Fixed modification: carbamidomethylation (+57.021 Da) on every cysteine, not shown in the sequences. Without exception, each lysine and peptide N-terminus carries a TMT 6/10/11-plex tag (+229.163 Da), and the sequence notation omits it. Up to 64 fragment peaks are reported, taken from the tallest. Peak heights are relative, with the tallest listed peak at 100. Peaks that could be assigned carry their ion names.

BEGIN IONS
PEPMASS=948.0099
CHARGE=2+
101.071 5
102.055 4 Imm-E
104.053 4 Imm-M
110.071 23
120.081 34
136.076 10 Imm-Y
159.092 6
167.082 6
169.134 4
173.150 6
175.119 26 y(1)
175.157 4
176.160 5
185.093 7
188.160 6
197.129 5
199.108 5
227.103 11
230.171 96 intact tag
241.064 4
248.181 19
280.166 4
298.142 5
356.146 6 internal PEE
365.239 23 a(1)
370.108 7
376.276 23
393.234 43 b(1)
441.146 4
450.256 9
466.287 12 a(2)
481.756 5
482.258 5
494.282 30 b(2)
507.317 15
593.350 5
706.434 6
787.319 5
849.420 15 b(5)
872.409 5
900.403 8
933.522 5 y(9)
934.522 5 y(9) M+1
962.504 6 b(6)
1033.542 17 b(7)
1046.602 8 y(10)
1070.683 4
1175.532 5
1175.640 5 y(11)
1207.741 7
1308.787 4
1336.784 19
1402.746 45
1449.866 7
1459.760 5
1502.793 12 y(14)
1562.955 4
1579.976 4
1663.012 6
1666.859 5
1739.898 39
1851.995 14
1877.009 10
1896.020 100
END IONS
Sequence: YTPEEIAMATVTALR - 99%
Modifications: only the fixed ones; Formula: C81[13C]4H140N19[15N]O26S; Mass error: -1.1 ppm; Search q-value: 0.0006; Measured neutral mass: 1894.005 Da

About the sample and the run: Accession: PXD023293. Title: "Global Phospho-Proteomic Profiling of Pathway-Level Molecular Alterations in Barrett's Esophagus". Organism(s): Homo sapiens. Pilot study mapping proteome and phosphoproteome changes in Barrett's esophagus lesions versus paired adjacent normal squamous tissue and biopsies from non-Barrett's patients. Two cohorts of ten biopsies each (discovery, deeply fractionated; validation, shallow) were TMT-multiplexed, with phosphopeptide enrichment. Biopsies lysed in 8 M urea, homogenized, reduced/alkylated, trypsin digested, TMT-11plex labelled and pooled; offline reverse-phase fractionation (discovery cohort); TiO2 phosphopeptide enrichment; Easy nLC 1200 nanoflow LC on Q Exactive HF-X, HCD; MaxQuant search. Proteolysis: trypsin. Measurements were performed with Q Exactive HF-X as the instrument. Multiply charged fragments may be listed at their singly charged m/z, since the data were charge-deconvoluted.